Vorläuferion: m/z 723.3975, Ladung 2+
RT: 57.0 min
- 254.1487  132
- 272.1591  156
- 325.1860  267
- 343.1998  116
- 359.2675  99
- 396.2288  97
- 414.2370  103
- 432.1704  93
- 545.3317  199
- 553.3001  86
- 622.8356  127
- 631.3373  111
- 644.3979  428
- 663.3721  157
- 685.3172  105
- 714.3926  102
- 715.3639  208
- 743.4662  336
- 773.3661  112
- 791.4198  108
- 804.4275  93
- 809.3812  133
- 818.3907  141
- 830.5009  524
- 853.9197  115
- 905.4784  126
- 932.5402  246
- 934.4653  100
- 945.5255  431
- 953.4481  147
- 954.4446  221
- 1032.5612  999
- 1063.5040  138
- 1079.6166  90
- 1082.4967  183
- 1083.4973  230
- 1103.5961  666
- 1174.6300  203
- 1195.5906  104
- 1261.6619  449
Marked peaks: 359.27 = y_3 | 545.33 = y_5 | 644.40 = y_6 | 743.47 = y_7 | 830.50 = y_8 | 945.53 = y_9 | 1032.56 = y_10 | 1103.60 = y_11 | 1174.63 = y_12 | 1261.66 = y_13 | 631.34 = y_13^2 | 272.16 = b_3 | 343.20 = b_4 | 414.24 = b_5 | 254.15 = b_3-H2O | 325.19 = b_4-H2O | 396.23 = b_5-H2O | 685.32 = b_8-H2O | 714.39 = parent-H2O^2
Candidate: AISAASDSVVDAVIK
Certainty: 0.99
Modifications: none; Calculated monoisotopic mass: 1444.7773 Da; Precursor error: +2.2 ppm; Intensity explained: 65%; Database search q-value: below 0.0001

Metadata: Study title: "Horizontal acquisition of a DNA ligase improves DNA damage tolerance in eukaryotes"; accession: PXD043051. Sample from Adineta vaga. Digestion protease: trypsin. Note that the instrument was timsTOF Pro.